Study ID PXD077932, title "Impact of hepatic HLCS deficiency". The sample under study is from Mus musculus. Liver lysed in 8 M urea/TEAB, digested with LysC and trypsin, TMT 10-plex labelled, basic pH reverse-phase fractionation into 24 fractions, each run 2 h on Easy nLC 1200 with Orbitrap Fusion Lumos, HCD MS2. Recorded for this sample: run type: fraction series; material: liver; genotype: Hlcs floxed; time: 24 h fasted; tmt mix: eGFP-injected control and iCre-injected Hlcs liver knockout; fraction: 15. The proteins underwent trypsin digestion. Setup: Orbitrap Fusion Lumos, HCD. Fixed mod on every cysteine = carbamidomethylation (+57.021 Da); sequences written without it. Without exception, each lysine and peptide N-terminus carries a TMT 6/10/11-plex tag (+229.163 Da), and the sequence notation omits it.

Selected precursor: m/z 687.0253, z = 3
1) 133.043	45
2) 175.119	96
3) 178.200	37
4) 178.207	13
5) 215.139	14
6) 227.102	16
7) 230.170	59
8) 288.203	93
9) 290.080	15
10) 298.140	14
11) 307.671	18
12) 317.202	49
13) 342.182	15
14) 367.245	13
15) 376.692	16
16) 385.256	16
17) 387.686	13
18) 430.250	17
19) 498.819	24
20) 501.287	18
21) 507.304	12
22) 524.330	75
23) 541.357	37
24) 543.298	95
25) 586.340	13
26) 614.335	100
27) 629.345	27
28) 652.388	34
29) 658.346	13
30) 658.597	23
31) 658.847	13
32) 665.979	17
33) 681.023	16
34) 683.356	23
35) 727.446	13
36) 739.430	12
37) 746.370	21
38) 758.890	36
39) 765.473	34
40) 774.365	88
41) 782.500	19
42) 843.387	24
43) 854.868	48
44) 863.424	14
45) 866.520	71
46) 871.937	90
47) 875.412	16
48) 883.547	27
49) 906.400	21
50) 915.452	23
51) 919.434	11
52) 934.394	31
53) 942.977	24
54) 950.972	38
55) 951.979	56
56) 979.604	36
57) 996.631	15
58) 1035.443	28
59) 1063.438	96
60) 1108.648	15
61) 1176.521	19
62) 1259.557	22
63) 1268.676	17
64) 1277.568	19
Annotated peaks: C(cam) immonium 133.043; y(1) 175.119; internal LT 215.139; internal PE 227.102; intact tag 230.170; internal CE 290.080; internal PEA 298.140; b(1) 317.202; internal PLR 367.245; y(8)^2+ 498.819; y(4)-NH3 524.330; y(4) 541.357; b(3) 543.298; a(4) 586.340; b(4) 614.335; y(5)-NH3 652.388; precursor-H2O^3+ 681.023; a(5) 746.370; y(12)^2+ 758.890; y(6)-NH3 765.473; b(5) 774.365; y(6) 782.500; y(14)-NH3^2+ 863.424; y(7)-NH3 866.520; y(14)^2+ 871.937; y(7) 883.547; a(6) 906.400; b(6) 934.394; b(14)^2+ 942.977; y(8)-NH3 979.604; y(8) 996.631; a(7) 1035.443; b(7) 1063.438; y(9)-NH3 1108.648; b(8) 1176.521; b(9)-H2O 1259.557; y(10)-NH3 1268.676; b(9) 1277.568
Leading candidate: SPEACCELTLQPLRR
Match probability: 99%
Mods: only the fixed ones; Monoisotopic mass: 2058.0553 Da; Mass error: -0.6 ppm; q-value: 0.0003; Protein: Uroporphyrinogen decarboxylase (Urod, P70697); Protein's organism: Mus musculus; Neutral mass: 2058.054 Da